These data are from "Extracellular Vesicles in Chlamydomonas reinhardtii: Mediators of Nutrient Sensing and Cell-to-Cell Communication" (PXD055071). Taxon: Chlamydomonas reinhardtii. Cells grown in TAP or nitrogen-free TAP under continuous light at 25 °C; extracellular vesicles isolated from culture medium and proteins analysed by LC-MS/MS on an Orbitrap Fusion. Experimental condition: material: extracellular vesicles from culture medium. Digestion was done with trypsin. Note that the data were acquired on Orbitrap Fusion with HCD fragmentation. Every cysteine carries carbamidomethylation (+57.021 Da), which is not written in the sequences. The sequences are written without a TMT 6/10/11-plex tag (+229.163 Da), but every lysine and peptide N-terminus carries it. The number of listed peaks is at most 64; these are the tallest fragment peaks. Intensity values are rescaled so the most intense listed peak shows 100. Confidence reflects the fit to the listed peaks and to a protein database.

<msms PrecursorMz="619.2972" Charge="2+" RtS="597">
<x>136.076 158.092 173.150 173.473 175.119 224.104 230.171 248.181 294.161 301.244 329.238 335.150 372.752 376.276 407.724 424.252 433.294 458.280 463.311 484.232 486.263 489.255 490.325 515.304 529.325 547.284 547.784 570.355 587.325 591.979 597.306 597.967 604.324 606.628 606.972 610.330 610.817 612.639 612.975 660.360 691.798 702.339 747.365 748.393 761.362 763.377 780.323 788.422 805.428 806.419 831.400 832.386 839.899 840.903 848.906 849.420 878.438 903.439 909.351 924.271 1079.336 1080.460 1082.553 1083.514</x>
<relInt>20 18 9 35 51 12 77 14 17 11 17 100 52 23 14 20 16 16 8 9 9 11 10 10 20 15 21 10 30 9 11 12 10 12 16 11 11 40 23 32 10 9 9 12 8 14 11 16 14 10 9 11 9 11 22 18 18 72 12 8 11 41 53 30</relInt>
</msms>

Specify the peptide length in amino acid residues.
The peptide has 8 residues.

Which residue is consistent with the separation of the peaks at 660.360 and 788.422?
Gap: 128.062 | Match: glutamine (Q) | Residue mass: 128.059

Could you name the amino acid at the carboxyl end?
R (arginine).

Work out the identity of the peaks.
mz,ion
175.12,y1
335.15,y2
780.32,y6
909.35,y7
329.24,b1
458.28,b2
529.33,b3
660.36,b4
788.42,b5
903.44,b6
158.09,y1-NH3
301.24,a1
230.17,tag ion

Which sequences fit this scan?
VEAMQDCR
Assignment confidence: 0.99